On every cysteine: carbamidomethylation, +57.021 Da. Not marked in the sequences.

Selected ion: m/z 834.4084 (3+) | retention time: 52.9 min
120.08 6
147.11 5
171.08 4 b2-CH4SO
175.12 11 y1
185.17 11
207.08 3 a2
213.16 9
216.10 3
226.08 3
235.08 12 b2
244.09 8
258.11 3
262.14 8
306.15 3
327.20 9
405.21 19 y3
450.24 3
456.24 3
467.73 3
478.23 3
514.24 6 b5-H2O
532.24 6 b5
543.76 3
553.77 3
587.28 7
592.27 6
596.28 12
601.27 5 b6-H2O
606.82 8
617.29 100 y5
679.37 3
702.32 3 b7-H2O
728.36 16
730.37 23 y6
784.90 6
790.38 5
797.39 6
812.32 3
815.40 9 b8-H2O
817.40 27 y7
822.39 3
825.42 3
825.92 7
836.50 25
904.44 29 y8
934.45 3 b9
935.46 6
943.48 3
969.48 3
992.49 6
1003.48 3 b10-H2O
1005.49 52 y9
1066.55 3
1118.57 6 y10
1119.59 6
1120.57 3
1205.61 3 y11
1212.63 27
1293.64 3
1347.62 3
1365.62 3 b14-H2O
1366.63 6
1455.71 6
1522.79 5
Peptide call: M(ox)SPSLSTITSTSSSITSSIPDTER
Assignment confidence: firm, 99%
Mods: oxidation on M1 | Molecular formula: C101H173N27O44S | Calculated mass: 2500.1850 Da | Precursor error: +7.3 ppm | Source protein: Segment polarity protein dishevelled homolog DVL-3 (DVL3, Q92997) | Protein positions: 377-400

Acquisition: Species: Homo sapiens. MS2 fragmentation method: HCD.